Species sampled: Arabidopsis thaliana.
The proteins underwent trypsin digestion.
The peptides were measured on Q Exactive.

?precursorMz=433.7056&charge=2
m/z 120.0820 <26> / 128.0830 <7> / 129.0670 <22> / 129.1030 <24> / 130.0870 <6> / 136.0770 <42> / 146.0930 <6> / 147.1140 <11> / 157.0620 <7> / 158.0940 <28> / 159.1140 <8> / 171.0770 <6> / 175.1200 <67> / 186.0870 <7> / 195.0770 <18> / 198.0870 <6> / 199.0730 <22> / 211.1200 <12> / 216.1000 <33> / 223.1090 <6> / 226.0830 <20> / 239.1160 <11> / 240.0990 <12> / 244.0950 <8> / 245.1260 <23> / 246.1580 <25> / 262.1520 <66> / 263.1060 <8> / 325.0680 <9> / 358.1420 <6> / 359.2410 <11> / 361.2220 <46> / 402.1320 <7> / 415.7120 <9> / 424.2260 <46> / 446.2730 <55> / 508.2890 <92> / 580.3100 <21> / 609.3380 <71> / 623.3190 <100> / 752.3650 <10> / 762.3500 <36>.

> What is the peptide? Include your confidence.
NEDFVSR
Estimated probability: 99%

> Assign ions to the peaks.
175.1200	y1
262.1520	y2
361.2220	y3
508.2890	y4
623.3190	y5
752.3650	y6
244.0950	b2
158.0940	y1-NH3
245.1260	y2-NH3
226.0830	b2-H2O
216.1000	a2
263.1060	internal DF
120.0820	imm. F

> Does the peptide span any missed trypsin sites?
No missed sites.

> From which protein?
Probable quinone oxidoreductase (At5g61510, A0A5S9YGR8), residues 276 to 282; number of other genes with the same peptide: 2.